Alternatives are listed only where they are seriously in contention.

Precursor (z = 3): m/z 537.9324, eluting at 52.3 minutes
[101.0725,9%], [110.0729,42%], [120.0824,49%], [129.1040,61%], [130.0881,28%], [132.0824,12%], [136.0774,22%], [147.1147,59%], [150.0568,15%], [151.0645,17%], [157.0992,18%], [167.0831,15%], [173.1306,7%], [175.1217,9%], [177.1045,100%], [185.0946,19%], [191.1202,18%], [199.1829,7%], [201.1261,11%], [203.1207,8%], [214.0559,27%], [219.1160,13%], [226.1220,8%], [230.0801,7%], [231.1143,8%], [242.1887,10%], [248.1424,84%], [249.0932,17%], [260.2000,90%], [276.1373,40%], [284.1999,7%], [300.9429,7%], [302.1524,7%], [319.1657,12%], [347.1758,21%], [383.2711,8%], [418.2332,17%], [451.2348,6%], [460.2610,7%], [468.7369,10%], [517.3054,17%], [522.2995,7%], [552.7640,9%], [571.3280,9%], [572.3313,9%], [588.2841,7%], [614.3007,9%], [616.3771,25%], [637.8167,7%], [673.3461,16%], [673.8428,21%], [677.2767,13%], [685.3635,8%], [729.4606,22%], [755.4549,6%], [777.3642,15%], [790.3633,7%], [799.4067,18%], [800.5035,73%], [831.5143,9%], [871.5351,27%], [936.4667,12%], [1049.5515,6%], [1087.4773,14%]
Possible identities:
1. TM[+15.9949]QWLHNYFDLK 0.99
Mods: oxidation on M2; Calculated monoisotopic mass: 1610.7551 Da; Precursor error: +12.5 ppm; Bonds covered: 8 of 11; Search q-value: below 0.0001; Neutral mass: 1610.775 Da
Ion assignments:
y1: 147.11
y2: 260.20
y4: 522.30
y5: 685.36
y6: 799.41
y7: 936.47
y7^2+: 468.74
y8: 1049.55
b2: 249.09
y1-18: 129.10
y1-17: 130.09
y2-18: 242.19
y10-18^2+: 673.35
y10-17^2+: 673.84
b2-64: 185.09
imm Q: 101.07
imm H: 110.07
imm F: 120.08
imm Y: 136.08

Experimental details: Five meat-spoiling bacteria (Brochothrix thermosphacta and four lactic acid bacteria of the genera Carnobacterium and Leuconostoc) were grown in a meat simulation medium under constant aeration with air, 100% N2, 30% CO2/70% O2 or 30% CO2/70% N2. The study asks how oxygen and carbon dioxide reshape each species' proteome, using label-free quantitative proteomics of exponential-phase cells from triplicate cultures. Sample conditions: material: bacterial cells; medium: meat simulation medium; time: exponential growth phase. Protease for the digest: trypsin. The spectra come from Q Exactive HF-X, and fragmentation was by HCD.